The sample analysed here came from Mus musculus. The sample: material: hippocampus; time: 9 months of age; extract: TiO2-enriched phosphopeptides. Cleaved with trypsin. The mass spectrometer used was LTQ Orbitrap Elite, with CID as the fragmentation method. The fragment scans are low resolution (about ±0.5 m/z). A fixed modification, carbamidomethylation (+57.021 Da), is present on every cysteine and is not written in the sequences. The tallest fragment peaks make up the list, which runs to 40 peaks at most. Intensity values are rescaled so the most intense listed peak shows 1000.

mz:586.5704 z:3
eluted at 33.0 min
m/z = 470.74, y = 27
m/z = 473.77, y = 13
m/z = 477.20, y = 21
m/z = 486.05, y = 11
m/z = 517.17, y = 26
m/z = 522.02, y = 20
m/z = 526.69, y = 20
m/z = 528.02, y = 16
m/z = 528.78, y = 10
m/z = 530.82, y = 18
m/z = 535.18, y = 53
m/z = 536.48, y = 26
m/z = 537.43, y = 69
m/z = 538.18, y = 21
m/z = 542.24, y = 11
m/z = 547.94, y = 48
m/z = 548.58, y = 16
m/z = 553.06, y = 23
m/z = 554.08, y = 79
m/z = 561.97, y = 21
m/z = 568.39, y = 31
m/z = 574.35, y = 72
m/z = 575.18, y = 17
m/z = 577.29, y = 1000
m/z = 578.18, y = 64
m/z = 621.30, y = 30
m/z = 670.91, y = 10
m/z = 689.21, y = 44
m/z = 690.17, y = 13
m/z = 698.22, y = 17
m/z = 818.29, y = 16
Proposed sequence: RSSS(ph)AENQEGDPGTDK, 0.30 / RSS(ph)SAENQEGDPGTDK, 0.30 / RS(ph)SSAENQEGDPGTDK, 0.30
Protein's organism: Mus musculus
Observed mass: 1756.689 Da
Assignments (best match):
m/z = 470.74, y = 27, ann = b8++
m/z = 473.77, y = 13, ann = ?
m/z = 477.20, y = 21, ann = ?
m/z = 486.05, y = 11, ann = ?
m/z = 517.17, y = 26, ann = y5
m/z = 522.02, y = 20, ann = ?
m/z = 526.69, y = 20, ann = ?
m/z = 528.02, y = 16, ann = ?
m/z = 528.78, y = 10, ann = ?
m/z = 530.82, y = 18, ann = ?
m/z = 535.18, y = 53, ann = b9++
m/z = 536.48, y = 26, ann = ?
m/z = 537.43, y = 69, ann = ?
m/z = 538.18, y = 21, ann = ?
m/z = 542.24, y = 11, ann = ?
m/z = 547.94, y = 48, ann = ?
m/z = 548.58, y = 16, ann = ?
m/z = 553.06, y = 23, ann = ?
m/z = 554.08, y = 79, ann = ?
m/z = 561.97, y = 21, ann = ?
m/z = 568.39, y = 31, ann = ?
m/z = 574.35, y = 72, ann = ?
m/z = 575.18, y = 17, ann = ?
m/z = 577.29, y = 1000, ann = ?
m/z = 578.18, y = 64, ann = ?
m/z = 621.30, y = 30, ann = ?
m/z = 670.91, y = 10, ann = ?
m/z = 689.21, y = 44, ann = y7
m/z = 690.17, y = 13, ann = y7 isotope
m/z = 698.22, y = 17, ann = ?
m/z = 818.29, y = 16, ann = ?